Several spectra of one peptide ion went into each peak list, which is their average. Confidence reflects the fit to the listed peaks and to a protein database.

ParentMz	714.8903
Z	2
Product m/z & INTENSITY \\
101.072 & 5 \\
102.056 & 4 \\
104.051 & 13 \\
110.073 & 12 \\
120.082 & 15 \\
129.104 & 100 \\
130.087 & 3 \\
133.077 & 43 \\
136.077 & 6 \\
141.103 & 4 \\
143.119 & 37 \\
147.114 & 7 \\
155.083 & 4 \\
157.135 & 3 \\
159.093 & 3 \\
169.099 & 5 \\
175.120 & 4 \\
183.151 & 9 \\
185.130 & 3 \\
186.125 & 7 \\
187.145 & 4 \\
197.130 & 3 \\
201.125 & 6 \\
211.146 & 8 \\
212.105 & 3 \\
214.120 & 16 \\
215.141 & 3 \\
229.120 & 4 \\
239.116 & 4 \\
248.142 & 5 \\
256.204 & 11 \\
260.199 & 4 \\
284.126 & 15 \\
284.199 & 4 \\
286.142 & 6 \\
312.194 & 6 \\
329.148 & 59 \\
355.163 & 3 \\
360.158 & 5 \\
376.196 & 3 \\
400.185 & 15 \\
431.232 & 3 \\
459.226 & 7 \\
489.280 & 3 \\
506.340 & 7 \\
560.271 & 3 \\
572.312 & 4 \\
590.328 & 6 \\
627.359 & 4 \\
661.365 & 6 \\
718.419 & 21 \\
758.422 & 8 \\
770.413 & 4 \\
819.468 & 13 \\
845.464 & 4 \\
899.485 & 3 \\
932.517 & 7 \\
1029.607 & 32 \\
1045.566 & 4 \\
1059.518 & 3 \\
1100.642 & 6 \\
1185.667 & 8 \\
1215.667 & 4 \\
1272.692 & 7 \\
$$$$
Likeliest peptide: (cam)-VGDAPITPDFVLK - 0.99
Formula: C66H105N15O20
From protein: Phosphoglucosamine mutase (glmM, P31120)
Fragment ions:
a1: 129.104
b3: 329.148
y9: 1029.607
y6: 718.419
b2: 214.120
b4: 400.185
immonium F: 120.082
DAP internal: 284.126
y7: 819.468
PI-CO internal: 183.151
PI internal: 211.146
a2: 186.125
y12: 1272.692
PDFV internal: 459.226
y1: 147.114
y4: 506.340
PIT internal: 312.194
y10: 1100.642
AP internal: 169.099
PDF internal: 360.158
y2: 260.199
y11: 1215.667
IT-CO internal: 187.145
PDFVL internal: 572.312
AP-CO internal: 141.103
y1-NH3: 130.087
IT-H2O internal: 197.130
IT internal: 215.141

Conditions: The sample was taken from Escherichia coli. Fragmentation | HCD.